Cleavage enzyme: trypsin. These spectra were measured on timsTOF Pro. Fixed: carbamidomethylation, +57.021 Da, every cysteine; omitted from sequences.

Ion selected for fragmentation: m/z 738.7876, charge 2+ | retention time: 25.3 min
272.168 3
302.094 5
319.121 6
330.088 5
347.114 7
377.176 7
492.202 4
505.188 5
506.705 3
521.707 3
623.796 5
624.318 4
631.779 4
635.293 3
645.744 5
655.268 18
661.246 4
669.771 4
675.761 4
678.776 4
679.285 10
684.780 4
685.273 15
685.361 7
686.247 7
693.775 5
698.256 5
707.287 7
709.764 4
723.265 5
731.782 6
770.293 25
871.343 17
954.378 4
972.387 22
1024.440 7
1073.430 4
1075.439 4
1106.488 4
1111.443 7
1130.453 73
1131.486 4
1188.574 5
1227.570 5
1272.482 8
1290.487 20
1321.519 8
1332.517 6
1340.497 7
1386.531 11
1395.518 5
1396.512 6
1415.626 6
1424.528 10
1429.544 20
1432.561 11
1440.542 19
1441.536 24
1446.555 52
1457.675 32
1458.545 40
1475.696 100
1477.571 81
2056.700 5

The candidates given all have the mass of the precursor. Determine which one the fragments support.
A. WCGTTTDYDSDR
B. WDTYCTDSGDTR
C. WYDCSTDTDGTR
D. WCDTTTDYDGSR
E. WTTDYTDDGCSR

A
b and y ions matched to peaks: 13 for A, 2 for B, 3 for C, 4 for D and 2 for E.

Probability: 0.99
Assigned peaks:
- 1130.453: y10
- 770.293: y6
- 972.387: y8
- 1290.487: y11
- 655.268: y5
- 871.343: y7
- 679.285: a6
- 1272.482: y11-H2O
- 707.287: b6
- 347.114: b2
- 377.176: y3
- 319.121: a2
- 505.188: b4
- 645.744: y11(2+)
- 954.378: y8-H2O
- 492.202: y4
- 1073.430: y9